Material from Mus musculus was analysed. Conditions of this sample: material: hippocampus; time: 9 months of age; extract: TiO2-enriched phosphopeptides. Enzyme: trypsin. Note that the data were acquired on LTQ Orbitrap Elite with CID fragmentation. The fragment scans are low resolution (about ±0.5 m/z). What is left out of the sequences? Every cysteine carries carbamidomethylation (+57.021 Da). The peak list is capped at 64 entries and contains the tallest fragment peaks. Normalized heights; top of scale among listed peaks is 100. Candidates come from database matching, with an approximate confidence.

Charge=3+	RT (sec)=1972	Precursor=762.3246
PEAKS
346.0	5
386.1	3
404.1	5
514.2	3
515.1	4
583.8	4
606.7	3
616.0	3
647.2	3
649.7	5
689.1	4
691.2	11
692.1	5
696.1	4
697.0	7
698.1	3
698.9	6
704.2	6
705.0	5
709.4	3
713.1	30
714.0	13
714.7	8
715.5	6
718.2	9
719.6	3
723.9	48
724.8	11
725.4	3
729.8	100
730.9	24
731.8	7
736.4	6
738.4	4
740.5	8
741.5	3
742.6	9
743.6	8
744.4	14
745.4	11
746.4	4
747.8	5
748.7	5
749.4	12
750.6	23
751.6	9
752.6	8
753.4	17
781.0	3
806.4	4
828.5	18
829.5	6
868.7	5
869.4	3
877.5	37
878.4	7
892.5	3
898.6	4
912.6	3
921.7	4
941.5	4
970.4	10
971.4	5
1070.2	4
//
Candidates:
#1 DSNSKPPSNKQDT(ph)DTEDAQK (65%)
#2 DSNSKPPS(ph)NKQDTDTEDAQK (30%)
Positional isomers that this scan does not fully resolve.
Peak assignments, assuming the first: 404.1 is b4; 514.2 is b5-H2O; 616.0 is y10^2; 691.2 is y6; 692.1 is y6+i; 729.8 is precursor-H3PO4^3; 740.5 is b13^2; 806.4 is y7; 828.5 is y15-H3PO4^2; 877.5 is y15^2; 892.5 is y16-H3PO4^2; 921.7 is b17-H3PO4^2; 941.5 is y16^2; 970.4 is b17^2